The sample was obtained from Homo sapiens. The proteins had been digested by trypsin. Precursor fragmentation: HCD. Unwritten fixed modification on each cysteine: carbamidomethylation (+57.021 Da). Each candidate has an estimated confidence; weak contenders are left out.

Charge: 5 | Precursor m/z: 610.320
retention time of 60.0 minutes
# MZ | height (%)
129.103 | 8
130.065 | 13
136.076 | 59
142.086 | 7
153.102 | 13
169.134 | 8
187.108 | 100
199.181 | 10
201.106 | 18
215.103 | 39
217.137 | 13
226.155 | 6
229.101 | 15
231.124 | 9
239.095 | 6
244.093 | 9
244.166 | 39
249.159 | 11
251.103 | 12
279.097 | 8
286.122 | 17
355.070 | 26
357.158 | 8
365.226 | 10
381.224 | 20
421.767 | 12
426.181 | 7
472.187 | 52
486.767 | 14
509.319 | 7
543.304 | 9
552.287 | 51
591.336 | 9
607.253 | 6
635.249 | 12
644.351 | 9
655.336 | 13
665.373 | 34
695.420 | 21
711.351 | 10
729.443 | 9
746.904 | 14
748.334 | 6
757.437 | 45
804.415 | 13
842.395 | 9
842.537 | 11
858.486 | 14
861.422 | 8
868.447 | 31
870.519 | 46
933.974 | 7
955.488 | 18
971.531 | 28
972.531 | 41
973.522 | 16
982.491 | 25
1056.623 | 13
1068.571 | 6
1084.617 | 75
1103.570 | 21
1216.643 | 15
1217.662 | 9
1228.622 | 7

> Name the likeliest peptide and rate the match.
DVITLRSWLPMGADYIIMNYSVKHPK
Conf.: fairly high
Not ruled out: -

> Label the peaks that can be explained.
y1-H2O 129.103 | imm(Y) 136.076 | a2 187.108 | int. PM-CO 201.106 | b2 215.103 | y2-H2O 226.155 | int. PM 229.101 | int. GAD 244.093 | y2 244.166 | int. YS 251.103 | int. DY 279.097 | int. PMG 286.122 | int. PMGA 357.158 | y3 381.224 | int. PMGAD 472.187 | y8^2+ 486.767 | y4 509.319 | int. LRSW 543.304 | y9^2+ 552.287 | b10^2+ 591.336 | int. PMGADY 635.249 | y17^3+ 655.336 | y11^2+ 665.373 | y6 695.420 | y12^2+ 746.904 | y13^2+ 804.415 | y7 858.486 | y15^2+ 868.447 | y16^2+ 933.974 | b8 971.531 | y8 972.531 | y17^2+ 982.491 | a9 1056.623 | b9 1084.617 | y9 1103.570 | y10 1216.643

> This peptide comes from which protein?
START domain-containing protein 10 (STARD10, Q9Y365), residues 129 to 154.